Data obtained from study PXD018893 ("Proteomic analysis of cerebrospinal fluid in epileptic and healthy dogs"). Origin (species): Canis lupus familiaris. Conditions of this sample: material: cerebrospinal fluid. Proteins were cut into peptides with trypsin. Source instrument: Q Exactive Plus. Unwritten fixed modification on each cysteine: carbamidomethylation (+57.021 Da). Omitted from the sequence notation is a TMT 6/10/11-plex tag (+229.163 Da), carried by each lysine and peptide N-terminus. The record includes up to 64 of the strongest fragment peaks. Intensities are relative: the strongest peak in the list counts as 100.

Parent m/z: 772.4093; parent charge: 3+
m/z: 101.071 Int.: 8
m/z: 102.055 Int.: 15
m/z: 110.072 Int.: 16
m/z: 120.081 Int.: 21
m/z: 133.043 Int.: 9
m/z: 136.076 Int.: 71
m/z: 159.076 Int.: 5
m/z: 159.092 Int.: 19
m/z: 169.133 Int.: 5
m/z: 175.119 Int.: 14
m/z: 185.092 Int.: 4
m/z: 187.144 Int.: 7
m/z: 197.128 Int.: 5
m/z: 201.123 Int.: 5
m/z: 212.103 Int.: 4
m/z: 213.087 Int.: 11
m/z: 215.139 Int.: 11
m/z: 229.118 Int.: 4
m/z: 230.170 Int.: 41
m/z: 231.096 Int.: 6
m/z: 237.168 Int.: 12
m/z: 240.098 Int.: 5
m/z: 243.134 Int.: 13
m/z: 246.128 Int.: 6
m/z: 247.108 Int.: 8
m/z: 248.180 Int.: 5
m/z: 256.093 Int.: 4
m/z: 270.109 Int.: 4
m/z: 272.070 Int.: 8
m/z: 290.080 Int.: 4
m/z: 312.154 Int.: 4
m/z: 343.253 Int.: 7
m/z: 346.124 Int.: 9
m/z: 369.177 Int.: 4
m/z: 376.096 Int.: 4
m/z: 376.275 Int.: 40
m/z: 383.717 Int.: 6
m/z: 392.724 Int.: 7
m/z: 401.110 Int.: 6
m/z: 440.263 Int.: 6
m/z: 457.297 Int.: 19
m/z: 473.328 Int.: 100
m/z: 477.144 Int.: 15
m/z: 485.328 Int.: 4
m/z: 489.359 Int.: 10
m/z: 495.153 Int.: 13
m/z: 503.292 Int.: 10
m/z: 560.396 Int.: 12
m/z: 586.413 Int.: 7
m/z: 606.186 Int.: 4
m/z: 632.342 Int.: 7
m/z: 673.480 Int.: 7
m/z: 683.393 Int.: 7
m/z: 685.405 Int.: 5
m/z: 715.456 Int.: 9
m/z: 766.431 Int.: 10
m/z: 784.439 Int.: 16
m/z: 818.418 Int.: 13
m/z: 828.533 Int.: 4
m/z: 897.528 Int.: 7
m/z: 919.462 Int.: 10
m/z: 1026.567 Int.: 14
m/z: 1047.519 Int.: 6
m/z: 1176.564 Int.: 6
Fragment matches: {"Q immonium": 101.071, "E immonium": 102.055, "W immonium": 159.092, "y1": 175.119, "cleaved tag": 230.170, "b1": 343.253, "b2": 457.297, "y4": 503.292, "y5": 632.342, "b4": 683.393, "b5-H2O": 766.431, "b5": 784.439, "y6": 818.418, "b6": 897.528, "y7": 919.462, "b7": 1026.567, "y8": 1047.519, "y9": 1176.564}
Leading candidate: LNPETLELEQTWETNIR
ID confidence: 0.99
Monoisotopic mass: 2314.2008 Da
Mass error: +2.3 ppm
Explained intensity: 30%
Backbone bonds with an ion: 13 of 16
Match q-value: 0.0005
Source protein: Myocilin (MYOC, Q2PT31)
Observed mass: 2314.206 Da
Residues the ladder does not order: P3-E4, T14-I16